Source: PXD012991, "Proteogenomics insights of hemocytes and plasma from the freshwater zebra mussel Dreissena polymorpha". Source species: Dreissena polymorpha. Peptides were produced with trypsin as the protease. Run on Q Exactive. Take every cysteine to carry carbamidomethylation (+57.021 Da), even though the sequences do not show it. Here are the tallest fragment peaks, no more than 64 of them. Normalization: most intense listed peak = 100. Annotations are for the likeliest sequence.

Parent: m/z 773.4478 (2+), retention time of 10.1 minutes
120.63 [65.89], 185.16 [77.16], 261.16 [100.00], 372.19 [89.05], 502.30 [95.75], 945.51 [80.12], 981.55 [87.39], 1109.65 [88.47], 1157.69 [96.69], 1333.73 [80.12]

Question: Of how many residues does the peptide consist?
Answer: 13 amino acid residues.

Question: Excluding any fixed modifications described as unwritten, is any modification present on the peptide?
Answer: The answer is no.

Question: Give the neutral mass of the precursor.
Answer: By the relation M = (m/z − 1.00728) × 2, M is 1544.881 Da.

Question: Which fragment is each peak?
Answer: 261.16 = y2, 502.30 = y4, 981.55 = y8, 1109.65 = y9, 1333.73 = y11, 945.51 = b8, 1157.69 = b10, 372.19 = y3-NH3, 185.16 = a2

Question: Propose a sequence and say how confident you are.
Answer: VLSHKDKHVLQNK, confident

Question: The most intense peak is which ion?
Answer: It is y2 at m/z 261.16: the last 2 residues (NK), charge 1+.